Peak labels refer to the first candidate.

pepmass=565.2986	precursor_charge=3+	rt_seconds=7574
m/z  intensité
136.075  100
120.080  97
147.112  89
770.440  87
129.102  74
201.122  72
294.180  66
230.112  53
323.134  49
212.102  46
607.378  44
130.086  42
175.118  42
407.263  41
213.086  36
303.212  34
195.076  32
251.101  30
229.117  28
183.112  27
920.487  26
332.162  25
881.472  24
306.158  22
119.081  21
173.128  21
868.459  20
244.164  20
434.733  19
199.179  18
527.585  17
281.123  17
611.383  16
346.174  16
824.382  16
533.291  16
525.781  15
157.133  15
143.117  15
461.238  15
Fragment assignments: 175.118 y1, 303.212 y2, 920.487 y7, 120.080 Imm-F
First choice: GGLSAM[Oxidation]QLFQNLDKR (prob. 0.60); something else (prob. 0.40)
Neutral mass: 1692.874 Da

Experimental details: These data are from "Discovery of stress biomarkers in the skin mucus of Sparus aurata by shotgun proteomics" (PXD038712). The sample under study is from Sparus aurata. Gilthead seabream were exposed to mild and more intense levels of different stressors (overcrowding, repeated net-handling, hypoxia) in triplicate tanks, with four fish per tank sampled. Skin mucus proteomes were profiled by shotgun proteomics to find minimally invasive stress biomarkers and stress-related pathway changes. Sample conditions: material: skin mucus; treatment: hypoxia. The proteins had been digested by trypsin. The measurements were made on Q Exactive.